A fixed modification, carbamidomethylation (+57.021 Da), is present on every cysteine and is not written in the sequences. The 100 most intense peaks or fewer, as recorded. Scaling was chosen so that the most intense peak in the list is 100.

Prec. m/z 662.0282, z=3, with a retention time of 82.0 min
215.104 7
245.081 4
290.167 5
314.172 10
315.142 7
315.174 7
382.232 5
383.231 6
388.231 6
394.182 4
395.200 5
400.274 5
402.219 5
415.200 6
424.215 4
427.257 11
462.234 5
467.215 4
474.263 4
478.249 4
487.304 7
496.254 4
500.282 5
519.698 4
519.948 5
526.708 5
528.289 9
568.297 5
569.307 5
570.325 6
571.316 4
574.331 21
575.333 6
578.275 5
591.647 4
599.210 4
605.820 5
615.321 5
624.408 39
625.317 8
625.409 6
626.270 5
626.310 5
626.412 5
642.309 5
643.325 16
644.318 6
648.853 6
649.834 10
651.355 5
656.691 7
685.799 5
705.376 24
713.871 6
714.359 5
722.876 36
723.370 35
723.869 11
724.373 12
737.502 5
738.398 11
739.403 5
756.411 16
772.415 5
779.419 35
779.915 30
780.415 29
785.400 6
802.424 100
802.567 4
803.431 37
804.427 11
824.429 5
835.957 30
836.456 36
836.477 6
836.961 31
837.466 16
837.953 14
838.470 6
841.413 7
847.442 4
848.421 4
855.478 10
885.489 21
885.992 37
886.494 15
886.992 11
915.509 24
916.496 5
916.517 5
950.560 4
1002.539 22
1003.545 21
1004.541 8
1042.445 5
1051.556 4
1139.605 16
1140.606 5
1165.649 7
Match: DVVILFSAHSLPMSVVNR [99%]
Modifications: none
Molecular formula: C89H146N24O25S
Calculated monoisotopic mass: 1983.0612 Da
Matched intensity: 61%
Backbone bonds with an ion: 13 of 17
Observed mass: 1983.063 Da
Labelled peaks: 215.104 (b2+); 314.172 (b3+); 388.231 (y3+); 415.200 (int. PMSV); 427.257 (b4+); 487.304 (y4+); 574.331 (y5+); 575.333 (y5+ iso1); 605.820 (y11++); 705.376 (y6+); 713.871 (y13-H2O++); 714.359 (y13-NH3++); 722.876 (y13++); 779.419 (y14++); 779.915 (y14++ iso1); 780.415 (y14++ iso2); 785.400 (y7-NH3+); 802.424 (y7+); 803.431 (y7+ iso1); 804.427 (y7+ iso2); 835.957 (y15++); 836.456 (y15++ iso1); 836.961 (y15++ iso2); 837.466 (y15++ iso3); 885.489 (y16++); 885.992 (y16++ iso1); 886.494 (y16++ iso2); 886.992 (y16++ iso3); 915.509 (y8+); 916.517 (y8+ iso1); 1002.539 (y9+); 1003.545 (y9+ iso1); 1004.541 (y9+ iso2); 1051.556 (b10-H2O+); 1139.605 (y10+); 1140.606 (y10+ iso1)

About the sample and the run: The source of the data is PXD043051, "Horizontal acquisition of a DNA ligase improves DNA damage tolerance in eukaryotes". The sample was sourced from Adineta vaga. For digestion, trypsin was used. These spectra were measured on timsTOF Pro.